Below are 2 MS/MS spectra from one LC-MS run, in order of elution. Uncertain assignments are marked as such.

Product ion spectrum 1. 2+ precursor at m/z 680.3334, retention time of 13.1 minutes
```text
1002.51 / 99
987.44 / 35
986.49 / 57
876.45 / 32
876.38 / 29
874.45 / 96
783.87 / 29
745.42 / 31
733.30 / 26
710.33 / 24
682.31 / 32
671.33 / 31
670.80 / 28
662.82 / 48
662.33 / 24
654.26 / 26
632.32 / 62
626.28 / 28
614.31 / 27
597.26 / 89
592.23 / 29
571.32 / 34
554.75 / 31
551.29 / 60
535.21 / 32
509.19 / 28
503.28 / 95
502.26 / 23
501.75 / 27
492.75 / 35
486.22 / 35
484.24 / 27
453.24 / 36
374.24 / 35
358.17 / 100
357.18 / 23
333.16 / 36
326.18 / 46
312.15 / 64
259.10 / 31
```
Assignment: EEVQELEELNK - weak; alternatively EEVQEIEELNK - weak
The sequence fits with Ile and with Leu.
Peak annotations for the first candidate:
374.24  y3
503.28  y4
632.32  y5
874.45  y7
1002.51  y8
501.75  y8²⁺
551.29  y9²⁺
259.10  b2
486.22  b4
614.31  y5-H2O
492.75  y8-H2O²⁺
597.26  b5-H2O
710.33  b6-H2O
671.33  prec-H2O²⁺
357.18  internal EVQ

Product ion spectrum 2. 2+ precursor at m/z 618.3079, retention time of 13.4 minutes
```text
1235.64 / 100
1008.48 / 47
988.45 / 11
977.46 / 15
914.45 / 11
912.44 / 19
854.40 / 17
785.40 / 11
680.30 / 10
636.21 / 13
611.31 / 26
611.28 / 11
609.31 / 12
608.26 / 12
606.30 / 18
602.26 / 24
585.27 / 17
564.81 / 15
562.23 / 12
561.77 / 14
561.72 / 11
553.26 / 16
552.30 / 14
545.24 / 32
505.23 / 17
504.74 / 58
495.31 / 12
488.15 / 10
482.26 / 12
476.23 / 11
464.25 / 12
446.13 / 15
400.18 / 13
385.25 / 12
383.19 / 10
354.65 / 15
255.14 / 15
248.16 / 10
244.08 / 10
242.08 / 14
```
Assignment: LNPGDGAFYGPK - strong
Peak annotations:
464.25  y4
611.31  y5
854.40  y8
1008.48  y10
504.74  y10²⁺
561.77  y11²⁺
553.26  y11-NH3²⁺
608.26  b7-NH3
609.31  prec-H2O²⁺

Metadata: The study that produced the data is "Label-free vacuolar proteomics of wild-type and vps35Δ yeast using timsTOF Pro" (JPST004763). Source organism: Saccharomyces cerevisiae. The sample: strain: BY4741; material: isolated vacuoles; genotype: wild type; time: stationary phase. The protein sample was treated with trypsin for digestion. The peptides were measured on timsTOF Pro.